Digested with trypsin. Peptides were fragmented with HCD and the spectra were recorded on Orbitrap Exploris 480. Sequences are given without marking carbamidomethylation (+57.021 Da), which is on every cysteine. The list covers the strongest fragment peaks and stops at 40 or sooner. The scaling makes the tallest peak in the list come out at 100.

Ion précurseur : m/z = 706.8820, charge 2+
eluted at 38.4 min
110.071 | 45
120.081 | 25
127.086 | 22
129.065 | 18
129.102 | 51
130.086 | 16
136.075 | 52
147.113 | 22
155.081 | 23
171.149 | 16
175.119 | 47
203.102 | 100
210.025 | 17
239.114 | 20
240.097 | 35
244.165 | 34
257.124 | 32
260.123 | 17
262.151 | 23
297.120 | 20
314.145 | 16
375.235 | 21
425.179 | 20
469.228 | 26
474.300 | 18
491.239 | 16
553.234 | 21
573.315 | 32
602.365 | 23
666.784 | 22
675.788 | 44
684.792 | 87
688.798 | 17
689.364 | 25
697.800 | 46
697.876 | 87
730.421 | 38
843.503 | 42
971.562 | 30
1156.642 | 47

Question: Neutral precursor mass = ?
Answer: Taking the proton mass 1.00728 off the m/z and then multiplying by 2 gives 1411.749 Da.

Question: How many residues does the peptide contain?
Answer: 12 amino acid residues.

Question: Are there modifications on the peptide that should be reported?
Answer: Nope.

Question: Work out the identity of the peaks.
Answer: 175.119 y1+ +R | 262.151 y2+ +S | 375.235 y3+ +I | 474.300 y4+ +V | 602.365 y5+ +Q | 730.421 y6+ +Q | 843.503 y7+ +L | 971.562 y8+ +Q | 1156.642 y10+ +GQ | 257.124 b2+ +QQ | 314.145 b3+ +G | 239.114 b2-H2O+ | 240.097 b2-NH3+ | 297.120 b3-NH3+ | 425.179 b4-NH3+ | 553.234 b5-NH3+ | 697.876 parent-H2O++

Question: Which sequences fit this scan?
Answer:
- QQGQQLQQVISR (99%)

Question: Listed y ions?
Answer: y1, y2, y3, y4, y5, y6, y7, y8 and y10.

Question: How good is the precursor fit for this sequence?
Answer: Referenced to the computed m/z of 706.8839, the error is -2.6 ppm.

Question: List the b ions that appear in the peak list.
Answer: b2 and b3.